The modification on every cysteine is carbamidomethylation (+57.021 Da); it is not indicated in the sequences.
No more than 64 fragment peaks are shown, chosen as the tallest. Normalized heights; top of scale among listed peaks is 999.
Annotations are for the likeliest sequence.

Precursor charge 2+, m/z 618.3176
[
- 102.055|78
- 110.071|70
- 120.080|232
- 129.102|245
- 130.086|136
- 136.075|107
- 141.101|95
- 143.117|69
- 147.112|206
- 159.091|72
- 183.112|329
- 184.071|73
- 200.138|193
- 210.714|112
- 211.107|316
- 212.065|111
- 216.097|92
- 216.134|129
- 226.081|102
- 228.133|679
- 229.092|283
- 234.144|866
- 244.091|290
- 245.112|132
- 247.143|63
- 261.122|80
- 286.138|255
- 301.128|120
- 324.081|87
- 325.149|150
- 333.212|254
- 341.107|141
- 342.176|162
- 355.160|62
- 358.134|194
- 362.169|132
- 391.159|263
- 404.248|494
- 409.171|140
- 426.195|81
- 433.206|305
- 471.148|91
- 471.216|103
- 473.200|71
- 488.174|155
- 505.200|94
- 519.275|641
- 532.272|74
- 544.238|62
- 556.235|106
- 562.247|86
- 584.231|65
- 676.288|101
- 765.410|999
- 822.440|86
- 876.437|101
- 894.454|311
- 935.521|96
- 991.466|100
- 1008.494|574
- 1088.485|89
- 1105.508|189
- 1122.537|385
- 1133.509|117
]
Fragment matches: 147.112 -> y1 +K, 234.144 -> y2 +S, 333.212 -> y3 +V, 404.248 -> y4 +A, 519.275 -> y5 +D, 765.410 -> y7 +FV, 894.454 -> y8 +E, 1008.494 -> y9 +N, 1122.537 -> y10 +N, 228.133 -> b2 +IN, 342.176 -> b3 +N, 471.216 -> b4 +E, 129.102 -> y1-H2O, 130.086 -> y1-NH3, 216.134 -> y2-H2O, 876.437 -> y8-H2O, 991.466 -> y9-NH3, 1105.508 -> y10-NH3, 211.107 -> b2-NH3, 325.149 -> b3-NH3, 200.138 -> a2, 216.097 -> int. NE-CO, 226.081 -> int. NE-H2O, 229.092 -> int. NN, 244.091 -> int. NE, 247.143 -> int. FV, 286.138 -> int. VDA, 358.134 -> int. NNE, 362.169 -> int. FVD, 391.159 -> int. NEF, 433.206 -> int. FVDA, 505.200 -> int. NNEF, 102.055 -> imm E, 120.080 -> imm F
Assignment: INNEFVDAVSK
Certainty: 99%
Modifications: none
Bonds covered: 9 of 10
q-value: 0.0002
Precursor neutral mass: 1234.621 Da
Peptide ends: one end was not made by the enzyme

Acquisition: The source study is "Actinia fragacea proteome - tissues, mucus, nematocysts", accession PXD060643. Derived from Actinia fragacea. Sample conditions: extract: SDT buffer protein extract, trypsin digest. Enzymatic digestion was performed using trypsin. Spectra from Q Exactive HF.